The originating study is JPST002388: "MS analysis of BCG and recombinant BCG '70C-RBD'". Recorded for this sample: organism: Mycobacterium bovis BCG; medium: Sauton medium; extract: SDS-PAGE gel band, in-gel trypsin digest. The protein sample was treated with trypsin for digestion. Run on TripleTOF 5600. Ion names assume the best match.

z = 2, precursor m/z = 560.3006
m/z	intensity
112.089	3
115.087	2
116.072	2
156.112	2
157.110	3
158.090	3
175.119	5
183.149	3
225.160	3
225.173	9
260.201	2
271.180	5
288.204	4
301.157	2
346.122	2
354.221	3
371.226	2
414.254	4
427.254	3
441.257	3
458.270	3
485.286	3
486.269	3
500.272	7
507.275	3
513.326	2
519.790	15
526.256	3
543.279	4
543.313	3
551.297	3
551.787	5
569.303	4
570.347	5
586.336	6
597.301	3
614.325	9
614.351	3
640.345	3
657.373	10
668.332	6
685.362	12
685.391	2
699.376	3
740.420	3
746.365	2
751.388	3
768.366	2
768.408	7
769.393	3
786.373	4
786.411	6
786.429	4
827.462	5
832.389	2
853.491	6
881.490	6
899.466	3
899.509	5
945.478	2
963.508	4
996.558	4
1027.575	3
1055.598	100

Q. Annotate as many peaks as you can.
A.
- 112.089: R-17 immonium
- 157.110: y1-18
- 158.090: y1-17
- 175.119: y1
- 271.180: y2-17
- 288.204: y2
- 458.270: a4
- 486.269: b4
- 526.256: b5-17
- 543.279: b5
- 551.297: precursor-18^2
- 551.787: precursor-17^2
- 586.336: a6
- 597.301: b6-17
- 614.325: b6
- 657.373: a7
- 668.332: b7-17
- 685.362: b7
- 699.376: y7-64
- 746.365: y7-17
- 768.408: b8-64
- 786.411: y8-64
- 832.389: b8
- 881.490: b9-64
- 945.478: b9
- 963.508: y9

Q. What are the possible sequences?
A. {"RISEGAAM[+15.9949]IR": "99%"}

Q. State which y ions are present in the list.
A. y1, y2 and y9.